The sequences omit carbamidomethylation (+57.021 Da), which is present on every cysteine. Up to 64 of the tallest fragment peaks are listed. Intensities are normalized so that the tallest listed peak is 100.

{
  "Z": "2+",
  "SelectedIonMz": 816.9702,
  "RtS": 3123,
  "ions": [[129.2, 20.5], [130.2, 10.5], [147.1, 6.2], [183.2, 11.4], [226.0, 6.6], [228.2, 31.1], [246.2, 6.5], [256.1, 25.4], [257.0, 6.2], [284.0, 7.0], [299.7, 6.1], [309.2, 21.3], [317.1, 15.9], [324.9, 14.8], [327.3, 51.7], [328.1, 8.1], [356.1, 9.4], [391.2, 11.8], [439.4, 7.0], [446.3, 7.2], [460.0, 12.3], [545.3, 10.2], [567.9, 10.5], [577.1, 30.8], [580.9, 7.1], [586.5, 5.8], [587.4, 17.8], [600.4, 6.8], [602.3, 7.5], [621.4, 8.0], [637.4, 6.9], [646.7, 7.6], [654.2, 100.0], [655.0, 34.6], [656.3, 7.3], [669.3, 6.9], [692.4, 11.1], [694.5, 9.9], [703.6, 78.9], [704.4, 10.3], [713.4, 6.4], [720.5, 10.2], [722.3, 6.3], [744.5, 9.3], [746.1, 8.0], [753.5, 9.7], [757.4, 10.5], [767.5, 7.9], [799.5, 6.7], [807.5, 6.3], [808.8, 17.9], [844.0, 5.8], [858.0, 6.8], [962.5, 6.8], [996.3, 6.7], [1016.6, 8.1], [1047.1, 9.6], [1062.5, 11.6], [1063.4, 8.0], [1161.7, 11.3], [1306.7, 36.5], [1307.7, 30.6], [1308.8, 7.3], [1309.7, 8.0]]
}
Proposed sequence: VKVPGHVEEVLEAVK, probability 99%
Chemical formula: C74H125N19O22; Theoretical neutral mass: 1631.9247 Da; Mass error: +0.7 ppm; Intensity explained: 51%; Cleavages seen: 8 of 14; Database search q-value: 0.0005; Neutral mass: 1631.926 Da
Assignments: 129.2 -> y1-H2O; 147.1 -> y1; 228.2 -> b2; 246.2 -> y2; 309.2 -> b3-H2O; 317.1 -> y3; 327.3 -> b3; 446.3 -> y4; 567.9 -> y10-H2O++; 577.1 -> y10++; 600.4 -> b6-H2O; 654.2 -> y12++; 694.5 -> b13++ or y13-H2O++; 703.6 -> y13++; 767.5 -> y14++; 1306.7 -> y12; 1307.7 -> y12 isotope

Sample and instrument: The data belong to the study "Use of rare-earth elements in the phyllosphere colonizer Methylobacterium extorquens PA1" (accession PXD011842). Taxonomy: Methylorubrum extorquens PA1. Sample details: strain: PA1; material: bacterial cells. Proteins were cut into peptides with trypsin. The fragmentation method was HCD, and the measurements were made on Orbitrap Fusion. Fragments were measured at unit resolution, so match them within 0.5 m/z.